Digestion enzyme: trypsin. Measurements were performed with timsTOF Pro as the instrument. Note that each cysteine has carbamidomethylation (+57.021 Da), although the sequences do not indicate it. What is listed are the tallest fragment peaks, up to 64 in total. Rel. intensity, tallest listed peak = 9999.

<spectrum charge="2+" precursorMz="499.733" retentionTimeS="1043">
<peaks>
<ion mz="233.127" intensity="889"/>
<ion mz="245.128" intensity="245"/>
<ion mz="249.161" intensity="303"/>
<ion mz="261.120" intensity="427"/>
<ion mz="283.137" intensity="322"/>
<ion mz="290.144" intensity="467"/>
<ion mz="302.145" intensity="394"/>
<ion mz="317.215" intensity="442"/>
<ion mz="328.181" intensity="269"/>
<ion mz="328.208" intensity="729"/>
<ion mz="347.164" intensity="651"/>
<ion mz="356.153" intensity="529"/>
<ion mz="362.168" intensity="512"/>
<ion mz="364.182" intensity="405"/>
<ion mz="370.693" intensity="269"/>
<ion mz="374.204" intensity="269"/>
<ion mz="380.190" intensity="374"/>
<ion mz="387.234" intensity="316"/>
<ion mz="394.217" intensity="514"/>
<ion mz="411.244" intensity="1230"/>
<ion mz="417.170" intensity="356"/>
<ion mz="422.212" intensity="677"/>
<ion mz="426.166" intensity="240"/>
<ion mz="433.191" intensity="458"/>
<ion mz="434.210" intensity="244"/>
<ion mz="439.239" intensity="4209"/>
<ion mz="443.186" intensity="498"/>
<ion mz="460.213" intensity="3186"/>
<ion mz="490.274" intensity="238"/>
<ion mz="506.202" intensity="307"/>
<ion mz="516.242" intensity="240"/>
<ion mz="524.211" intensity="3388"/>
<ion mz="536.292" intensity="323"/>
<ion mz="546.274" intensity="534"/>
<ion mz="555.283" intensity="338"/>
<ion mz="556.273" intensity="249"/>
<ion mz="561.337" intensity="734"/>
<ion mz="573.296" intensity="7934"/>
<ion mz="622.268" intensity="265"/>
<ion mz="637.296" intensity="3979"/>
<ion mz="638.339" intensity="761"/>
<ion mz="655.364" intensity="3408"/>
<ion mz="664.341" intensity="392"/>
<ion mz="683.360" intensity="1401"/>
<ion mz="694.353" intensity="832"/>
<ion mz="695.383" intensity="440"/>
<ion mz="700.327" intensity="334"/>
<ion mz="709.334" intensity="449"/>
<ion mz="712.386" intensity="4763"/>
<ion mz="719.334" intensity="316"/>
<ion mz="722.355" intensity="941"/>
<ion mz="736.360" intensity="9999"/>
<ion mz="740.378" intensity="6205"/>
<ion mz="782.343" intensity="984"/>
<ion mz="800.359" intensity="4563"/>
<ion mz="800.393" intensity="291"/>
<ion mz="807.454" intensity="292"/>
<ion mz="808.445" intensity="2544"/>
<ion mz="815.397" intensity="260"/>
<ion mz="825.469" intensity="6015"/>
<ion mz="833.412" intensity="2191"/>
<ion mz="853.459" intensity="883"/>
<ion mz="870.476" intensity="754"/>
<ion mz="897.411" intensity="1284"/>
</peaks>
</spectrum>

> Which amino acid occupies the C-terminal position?
The residue is arginine (R).

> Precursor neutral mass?
997.451 Da, the result of (m/z minus 1.00728) times 2.

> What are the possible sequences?
TPYISM(ox)DR
Match confidence: secure

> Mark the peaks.
290.14 y2
524.21 y4
637.30 y5
800.36 y6
897.41 y7
362.17 b3
460.21 y4-CH4SO
506.20 y4-H2O
573.30 y5-CH4SO
736.36 y6-CH4SO
782.34 y6-H2O
833.41 y7-CH4SO
Looks chimeric with: RPGQPFGLK, 2+, precursor 500.29. Ions: y3 317.22, b4 439.24, b5 536.29, y5 561.34, b6 683.36, b7 740.38, b8 853.46